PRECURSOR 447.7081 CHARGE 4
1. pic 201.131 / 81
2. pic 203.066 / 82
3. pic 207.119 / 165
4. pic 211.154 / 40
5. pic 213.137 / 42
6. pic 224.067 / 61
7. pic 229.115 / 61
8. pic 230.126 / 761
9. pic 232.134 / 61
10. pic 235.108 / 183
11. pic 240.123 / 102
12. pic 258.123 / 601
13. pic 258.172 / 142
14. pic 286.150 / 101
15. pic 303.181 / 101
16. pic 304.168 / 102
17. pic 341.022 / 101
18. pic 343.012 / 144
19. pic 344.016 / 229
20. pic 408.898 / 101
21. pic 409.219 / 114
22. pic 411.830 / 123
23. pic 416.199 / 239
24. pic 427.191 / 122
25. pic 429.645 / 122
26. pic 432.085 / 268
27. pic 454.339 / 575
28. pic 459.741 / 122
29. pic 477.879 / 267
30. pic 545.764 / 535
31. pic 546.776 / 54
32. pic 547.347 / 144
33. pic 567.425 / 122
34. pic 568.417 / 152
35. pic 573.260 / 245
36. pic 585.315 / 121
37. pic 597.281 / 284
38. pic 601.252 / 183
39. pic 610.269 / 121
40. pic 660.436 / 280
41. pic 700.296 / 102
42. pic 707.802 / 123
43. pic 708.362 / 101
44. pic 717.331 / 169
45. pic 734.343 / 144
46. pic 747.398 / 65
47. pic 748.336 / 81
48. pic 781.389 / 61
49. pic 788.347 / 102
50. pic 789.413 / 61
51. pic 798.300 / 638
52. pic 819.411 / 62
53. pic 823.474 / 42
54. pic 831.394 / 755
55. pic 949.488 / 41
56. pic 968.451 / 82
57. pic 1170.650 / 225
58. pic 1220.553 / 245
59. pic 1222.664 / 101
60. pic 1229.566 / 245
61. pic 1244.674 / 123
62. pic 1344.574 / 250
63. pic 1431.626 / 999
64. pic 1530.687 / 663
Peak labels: y_3 +AGR (303.181), y_5 +YM (597.281), y_6 +H (734.343), y_7 +P (831.394), y_7^2 (416.199), y_8 +H (968.451), y_10 +FN (1229.566), y_11 +D (1344.574), y_12 +S (1431.626), y_12^3 (477.879), y_13 +V (1530.687), b_2 +AW (258.123), y_3-NH3 (286.150), y_12-NH3^2 (707.802), a_2 (230.126), int. SD (203.066)
First choice: AWVSDFNHPHYMAGR (very high)
Explained intensity: 44%
Species: Oncorhynchus mykiss
Precursor neutral mass: 1786.803 Da
Residues the ladder does not order: A1-W2, F6-N7, Y11-M12, A13-R15

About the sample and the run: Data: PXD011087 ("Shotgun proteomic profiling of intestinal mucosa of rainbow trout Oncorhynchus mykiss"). Species of origin: Oncorhynchus mykiss. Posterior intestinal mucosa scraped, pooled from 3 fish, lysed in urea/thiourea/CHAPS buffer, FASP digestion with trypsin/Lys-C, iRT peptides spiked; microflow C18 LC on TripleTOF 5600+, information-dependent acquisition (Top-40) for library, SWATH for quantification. Sample conditions: material: posterior intestinal mucosa; treatment: mock exposure (sterile tryptic soya broth); time: 3 days post exposure; extract: FASP tryptic digest. Proteolytic enzyme: trypsin. These spectra were measured on TripleTOF 5600.